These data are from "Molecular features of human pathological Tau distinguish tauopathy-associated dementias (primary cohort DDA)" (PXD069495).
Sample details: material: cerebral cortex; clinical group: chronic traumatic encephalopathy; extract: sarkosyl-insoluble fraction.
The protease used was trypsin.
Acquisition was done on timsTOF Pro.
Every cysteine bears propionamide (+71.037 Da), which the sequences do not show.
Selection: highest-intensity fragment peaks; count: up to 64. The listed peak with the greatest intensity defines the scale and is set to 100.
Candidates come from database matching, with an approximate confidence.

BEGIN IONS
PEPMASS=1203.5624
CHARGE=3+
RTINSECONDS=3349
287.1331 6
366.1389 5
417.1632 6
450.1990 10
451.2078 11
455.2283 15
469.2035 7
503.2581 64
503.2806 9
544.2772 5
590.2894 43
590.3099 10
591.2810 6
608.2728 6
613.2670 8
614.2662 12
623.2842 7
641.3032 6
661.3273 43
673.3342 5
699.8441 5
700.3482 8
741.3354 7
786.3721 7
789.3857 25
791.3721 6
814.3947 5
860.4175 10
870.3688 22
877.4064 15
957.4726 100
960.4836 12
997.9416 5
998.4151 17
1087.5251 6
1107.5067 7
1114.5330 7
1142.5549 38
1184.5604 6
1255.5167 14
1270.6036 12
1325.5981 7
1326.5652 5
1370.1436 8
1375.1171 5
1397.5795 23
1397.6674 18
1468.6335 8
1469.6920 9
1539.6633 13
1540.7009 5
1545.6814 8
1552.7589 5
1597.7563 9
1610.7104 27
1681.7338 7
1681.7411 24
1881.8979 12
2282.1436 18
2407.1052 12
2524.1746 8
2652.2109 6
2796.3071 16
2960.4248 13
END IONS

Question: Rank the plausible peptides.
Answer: ASQYYQEQEQAAAAAAAASTQAQQGQPAQASPSSGR
Match confidence: 99%

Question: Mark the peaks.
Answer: y5 (503.2581) | y6 (590.2894) | y7 (661.3273) | y8 (789.3857) | y9 (860.4175) | y10 (957.4726) | y12 (1142.5549) | y13 (1270.6036) | y14++ (699.8441) | y15 (1469.6920) | y16 (1597.7563) | y29++ (1370.1436) | b3 (287.1331) | b4 (450.1990) | b5 (613.2670) | b7 (870.3688) | b8 (998.4151) | b10 (1255.5167) | b11 (1326.5652) | b12 (1397.5795) | b13 (1468.6335) | b14 (1539.6633) | b15 (1610.7104) | b16 (1681.7411) | b25 (2524.1746) | b26 (2652.2109) | PAQAS internal (455.2283) | y14++ 13C (700.3482)

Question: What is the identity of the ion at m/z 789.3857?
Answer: The m/z 789.3857 peak is y8, meaning the last 8 residues (QASPSSGR), charge 1+.

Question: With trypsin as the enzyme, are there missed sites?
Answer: None were missed.

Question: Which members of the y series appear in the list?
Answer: y5, y6, y7, y8, y9, y10, y12, y13, y14, y15, y16 and y29.